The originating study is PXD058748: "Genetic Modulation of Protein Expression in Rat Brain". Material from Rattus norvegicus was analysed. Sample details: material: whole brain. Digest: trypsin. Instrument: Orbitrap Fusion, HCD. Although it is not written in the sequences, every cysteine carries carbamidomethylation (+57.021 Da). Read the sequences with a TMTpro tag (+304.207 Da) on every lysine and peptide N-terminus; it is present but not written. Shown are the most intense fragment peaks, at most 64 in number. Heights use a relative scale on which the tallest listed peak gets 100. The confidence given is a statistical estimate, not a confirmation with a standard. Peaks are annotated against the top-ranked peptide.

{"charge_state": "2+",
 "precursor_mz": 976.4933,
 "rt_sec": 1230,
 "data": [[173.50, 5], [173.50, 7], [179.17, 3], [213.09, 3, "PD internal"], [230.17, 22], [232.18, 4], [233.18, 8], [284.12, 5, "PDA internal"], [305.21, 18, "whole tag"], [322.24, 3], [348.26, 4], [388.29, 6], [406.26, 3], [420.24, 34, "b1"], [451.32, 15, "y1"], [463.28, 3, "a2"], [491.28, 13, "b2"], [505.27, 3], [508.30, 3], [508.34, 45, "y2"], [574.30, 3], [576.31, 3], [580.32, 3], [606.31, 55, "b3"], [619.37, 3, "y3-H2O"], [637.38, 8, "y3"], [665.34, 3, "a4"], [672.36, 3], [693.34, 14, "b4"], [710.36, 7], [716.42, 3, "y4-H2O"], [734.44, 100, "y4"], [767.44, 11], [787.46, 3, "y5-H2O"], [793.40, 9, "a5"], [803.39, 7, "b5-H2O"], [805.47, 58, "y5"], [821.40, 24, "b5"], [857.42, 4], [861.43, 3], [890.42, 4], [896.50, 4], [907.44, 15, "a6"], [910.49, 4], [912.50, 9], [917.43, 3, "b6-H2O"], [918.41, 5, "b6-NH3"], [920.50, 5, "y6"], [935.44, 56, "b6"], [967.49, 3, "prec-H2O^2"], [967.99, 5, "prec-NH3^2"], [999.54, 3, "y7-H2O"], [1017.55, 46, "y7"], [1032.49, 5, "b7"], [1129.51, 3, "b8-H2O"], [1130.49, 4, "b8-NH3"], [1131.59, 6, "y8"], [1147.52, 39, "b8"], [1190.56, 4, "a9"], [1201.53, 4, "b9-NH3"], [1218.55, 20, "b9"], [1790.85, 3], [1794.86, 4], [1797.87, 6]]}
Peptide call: DADSQNPDAPEGK (99%)
PTMs: only the fixed ones | Elemental formula: C69[13C]14H132N18[15N]4O31 | Calculated mass: 1950.9780 Da | Mass error: -3.0 ppm | Bond coverage: 12 of 12 | Observed mass: 1950.972 Da | Order not shown by the fragments: none